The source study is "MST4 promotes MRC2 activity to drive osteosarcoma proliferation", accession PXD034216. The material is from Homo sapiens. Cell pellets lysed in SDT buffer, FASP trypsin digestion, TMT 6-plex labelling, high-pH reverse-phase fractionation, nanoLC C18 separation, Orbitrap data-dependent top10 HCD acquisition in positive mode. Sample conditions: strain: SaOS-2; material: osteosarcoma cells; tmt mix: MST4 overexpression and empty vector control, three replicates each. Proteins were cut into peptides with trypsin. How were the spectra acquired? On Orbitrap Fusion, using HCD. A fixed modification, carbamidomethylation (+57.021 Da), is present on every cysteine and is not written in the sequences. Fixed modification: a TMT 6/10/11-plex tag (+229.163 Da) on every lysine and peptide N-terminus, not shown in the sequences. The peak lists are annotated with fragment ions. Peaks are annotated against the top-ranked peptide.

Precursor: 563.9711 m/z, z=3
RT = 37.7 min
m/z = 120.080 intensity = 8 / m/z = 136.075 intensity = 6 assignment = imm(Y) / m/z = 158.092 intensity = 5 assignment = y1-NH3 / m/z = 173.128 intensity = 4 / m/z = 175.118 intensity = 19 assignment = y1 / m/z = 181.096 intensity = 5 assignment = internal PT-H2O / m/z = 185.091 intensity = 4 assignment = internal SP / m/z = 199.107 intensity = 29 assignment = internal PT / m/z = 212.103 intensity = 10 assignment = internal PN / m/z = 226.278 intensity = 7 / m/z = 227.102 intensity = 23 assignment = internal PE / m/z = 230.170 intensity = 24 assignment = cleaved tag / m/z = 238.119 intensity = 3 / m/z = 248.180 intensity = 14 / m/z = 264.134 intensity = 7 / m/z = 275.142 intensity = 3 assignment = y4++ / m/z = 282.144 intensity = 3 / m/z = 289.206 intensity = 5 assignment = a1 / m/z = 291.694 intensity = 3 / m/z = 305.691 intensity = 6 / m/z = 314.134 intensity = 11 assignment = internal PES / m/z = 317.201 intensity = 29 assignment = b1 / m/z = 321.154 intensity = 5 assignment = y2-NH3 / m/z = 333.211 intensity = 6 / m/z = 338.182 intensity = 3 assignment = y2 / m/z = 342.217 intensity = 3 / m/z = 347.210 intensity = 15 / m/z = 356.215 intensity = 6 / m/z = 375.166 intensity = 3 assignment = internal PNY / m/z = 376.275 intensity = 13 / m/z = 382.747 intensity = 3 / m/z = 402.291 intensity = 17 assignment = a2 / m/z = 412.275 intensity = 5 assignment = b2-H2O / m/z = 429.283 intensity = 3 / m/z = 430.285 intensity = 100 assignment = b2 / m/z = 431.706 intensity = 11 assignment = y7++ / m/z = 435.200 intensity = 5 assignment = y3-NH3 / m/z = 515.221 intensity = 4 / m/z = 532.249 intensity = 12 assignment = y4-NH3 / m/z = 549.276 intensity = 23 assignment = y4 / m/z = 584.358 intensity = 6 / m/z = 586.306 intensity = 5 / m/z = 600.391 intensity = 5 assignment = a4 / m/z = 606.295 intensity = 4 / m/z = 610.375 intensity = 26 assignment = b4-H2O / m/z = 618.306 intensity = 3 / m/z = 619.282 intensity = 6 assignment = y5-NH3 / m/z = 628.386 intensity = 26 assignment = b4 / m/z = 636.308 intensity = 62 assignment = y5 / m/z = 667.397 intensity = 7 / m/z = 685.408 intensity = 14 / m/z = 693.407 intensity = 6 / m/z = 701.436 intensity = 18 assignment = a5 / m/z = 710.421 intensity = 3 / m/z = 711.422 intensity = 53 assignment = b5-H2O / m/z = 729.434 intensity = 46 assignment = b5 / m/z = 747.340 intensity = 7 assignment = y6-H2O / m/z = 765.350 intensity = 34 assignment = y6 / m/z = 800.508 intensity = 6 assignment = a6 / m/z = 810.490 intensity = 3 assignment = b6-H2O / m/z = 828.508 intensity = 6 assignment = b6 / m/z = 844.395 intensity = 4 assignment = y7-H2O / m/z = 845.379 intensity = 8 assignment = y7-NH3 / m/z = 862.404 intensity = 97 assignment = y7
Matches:
* SLPTTVPESPNYR (99%)
Modified residues: only the fixed ones | Intensity explained: 83% | Bond coverage: 10 of 12 | Protein: La-related protein 1 (LARP1, Q6PKG0) | Residues: 766-778 | Organism: Homo sapiens | Neutral mass: 1688.891 Da